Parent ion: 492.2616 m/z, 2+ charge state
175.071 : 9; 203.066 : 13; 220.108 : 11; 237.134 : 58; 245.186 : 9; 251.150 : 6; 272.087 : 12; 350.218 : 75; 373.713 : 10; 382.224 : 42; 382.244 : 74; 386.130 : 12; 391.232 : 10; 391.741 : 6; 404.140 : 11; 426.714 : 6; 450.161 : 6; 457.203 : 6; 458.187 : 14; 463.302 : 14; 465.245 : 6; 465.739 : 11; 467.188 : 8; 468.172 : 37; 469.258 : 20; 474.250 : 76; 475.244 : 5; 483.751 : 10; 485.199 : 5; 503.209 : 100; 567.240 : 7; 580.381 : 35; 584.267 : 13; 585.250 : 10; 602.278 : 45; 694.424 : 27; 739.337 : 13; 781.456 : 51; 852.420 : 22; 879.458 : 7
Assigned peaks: 503.21 -> b5, 350.22 -> int VHL, 382.24 -> y3, 237.13 -> int VH, 781.46 -> y7, 602.28 -> b6, 382.22 -> y7-18^2+, 580.38 -> y5, 694.42 -> y6, 852.42 -> b8, 463.30 -> y4-18, 739.34 -> b7, 203.07 -> b2, 584.27 -> b6-18, 272.09 -> b3-18, 386.13 -> b4-18, 404.14 -> b4, 483.75 -> precursor-17^2+, 585.25 -> b6-17, 391.23 -> y7^2+, 175.07 -> a2, 245.19 -> y2, 251.15 -> int HL, 426.71 -> b8^2+, 485.20 -> b5-18
Best match: DSSNVVHLI
Confidence: firm, 99%
Alternative assignments: none close
From protein: Integrin beta-2 (ITGB2, P05107)
Precursor neutral mass: 982.509 Da
Residues the ladder does not order: D1-S2

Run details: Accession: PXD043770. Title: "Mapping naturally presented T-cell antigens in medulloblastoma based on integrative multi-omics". The sample originates from Homo sapiens. Sample conditions: material: brain tumor tissue; clinical group: medulloblastoma; extract: HLA class I immunoprecipitation (W6/32). The peptides under study were measured in the absence of a protease digestion step. MS instrument: Orbitrap Fusion Lumos | fragmentation: CID.